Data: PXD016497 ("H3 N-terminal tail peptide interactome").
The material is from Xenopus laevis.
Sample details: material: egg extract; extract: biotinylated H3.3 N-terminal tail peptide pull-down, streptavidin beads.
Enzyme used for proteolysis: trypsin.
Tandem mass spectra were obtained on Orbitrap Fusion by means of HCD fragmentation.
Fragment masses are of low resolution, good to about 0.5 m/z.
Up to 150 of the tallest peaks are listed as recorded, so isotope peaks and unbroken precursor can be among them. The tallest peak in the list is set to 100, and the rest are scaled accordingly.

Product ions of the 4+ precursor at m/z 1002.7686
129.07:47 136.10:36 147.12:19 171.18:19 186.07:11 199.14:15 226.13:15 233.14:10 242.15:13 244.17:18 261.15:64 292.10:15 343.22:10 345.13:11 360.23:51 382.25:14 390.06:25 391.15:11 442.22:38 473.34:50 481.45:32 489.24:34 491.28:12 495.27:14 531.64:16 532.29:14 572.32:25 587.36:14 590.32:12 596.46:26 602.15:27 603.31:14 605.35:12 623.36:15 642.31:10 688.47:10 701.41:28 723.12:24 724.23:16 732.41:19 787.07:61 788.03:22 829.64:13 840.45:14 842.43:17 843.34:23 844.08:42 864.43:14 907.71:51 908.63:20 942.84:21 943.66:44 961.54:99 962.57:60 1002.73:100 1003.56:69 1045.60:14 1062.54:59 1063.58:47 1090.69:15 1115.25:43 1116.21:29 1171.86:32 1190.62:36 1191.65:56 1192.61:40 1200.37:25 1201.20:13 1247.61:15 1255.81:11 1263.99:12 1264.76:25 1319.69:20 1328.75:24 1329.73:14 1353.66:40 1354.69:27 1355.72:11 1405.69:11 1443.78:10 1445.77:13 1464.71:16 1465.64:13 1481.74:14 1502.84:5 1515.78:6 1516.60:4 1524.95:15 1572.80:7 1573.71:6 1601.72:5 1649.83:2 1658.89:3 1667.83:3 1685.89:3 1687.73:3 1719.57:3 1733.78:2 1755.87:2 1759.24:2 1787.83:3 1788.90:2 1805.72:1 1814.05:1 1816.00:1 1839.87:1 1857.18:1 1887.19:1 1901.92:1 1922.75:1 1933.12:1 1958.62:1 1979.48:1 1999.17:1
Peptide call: VVKDPAMVHLTPGVQIQAGGDDLGQQYQTPYEVIVNK (0.99)
Chemical formula: C178H283N47O56S; Intensity explained: 59%; Bonds covered: 27 of 36; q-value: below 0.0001; From protein: Uridine 5'-monophosphate synthase (umps.L, Q640C3); Species: Xenopus laevis; Precursor neutral mass: 4007.045 Da
Labelled peaks: y(1)-H2O (129.07) | imm Y (136.10) | y(1) (147.12) | a(2) (171.18) | b(2) (199.14) | y(2)-NH3 (244.17) | y(2) (261.15) | y(3)-NH3 (343.22) | y(3) (360.23) | b(4) (442.22) | y(4) (473.34) | y(8)(2+) (481.45) | b(9)(2+) (489.24) | y(5) (572.32) | b(11)(2+) (596.46) | y(6) (701.41) | b(14)(2+) (723.12) | b(15)(2+) (787.07) | b(8) (840.45) | b(25)(3+) or b(16)(2+) (843.34) | y(7) (864.43) | b(17)(2+) (907.71) | b(18)(2+) (942.84) | y(8) (961.54) | y(8) iso1 (962.57) | y(9)-NH3 (1045.60) | y(9) (1062.54) | y(9) iso1 (1063.58) | b(10) (1090.69) | b(22)(2+) (1115.25) | b(23)(2+) (1171.86) | y(10) (1190.62) | b(11) (1191.65) | b(11) iso1 (1192.61) | b(24)(2+) (1200.37) | b(25)(2+) (1263.99) | y(11) (1353.66) | y(11) iso1 (1354.69) | y(12)-NH3 or b(28)-H2O(2+) (1464.71) | y(12) (1481.74) | y(14)-NH3 (1649.83) | b(16)-H2O (1667.83) | b(16) (1685.89) | b(17) (1814.05) | b(20) (1999.17)